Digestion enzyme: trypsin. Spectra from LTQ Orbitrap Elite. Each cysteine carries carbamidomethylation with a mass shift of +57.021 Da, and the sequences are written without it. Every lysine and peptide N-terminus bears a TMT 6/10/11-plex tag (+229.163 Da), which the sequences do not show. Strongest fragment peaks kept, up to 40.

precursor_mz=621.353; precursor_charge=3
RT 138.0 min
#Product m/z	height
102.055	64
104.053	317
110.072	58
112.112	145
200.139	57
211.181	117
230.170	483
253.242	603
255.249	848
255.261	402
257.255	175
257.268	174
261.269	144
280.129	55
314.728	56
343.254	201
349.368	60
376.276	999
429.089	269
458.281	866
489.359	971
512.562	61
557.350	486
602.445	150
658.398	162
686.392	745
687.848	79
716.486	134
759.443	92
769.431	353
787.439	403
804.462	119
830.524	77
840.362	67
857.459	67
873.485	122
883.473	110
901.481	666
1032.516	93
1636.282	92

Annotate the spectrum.
mz,ion
376.276,y1 +K
489.359,y2 +I
602.445,y3 +L
716.486,y4 +N
830.524,y5 +N
343.254,b1 +L
458.281,b2 +D
557.350,b3 +V
686.392,b4 +E
787.439,b5 +T
901.481,b6 +N
1032.516,b7 +M
769.431,b5-H2O
883.473,b6-H2O
658.398,a4
759.443,a5
873.485,a6
102.055,E immonium
104.053,M immonium
230.170,whole tag

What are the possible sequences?
- LDVETNMNNLIK | 99%

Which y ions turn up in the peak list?
y1, y2, y3, y4 and y5.

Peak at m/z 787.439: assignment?
The m/z 787.439 peak is b5, meaning the first 5 residues (LDVET), charge 1+.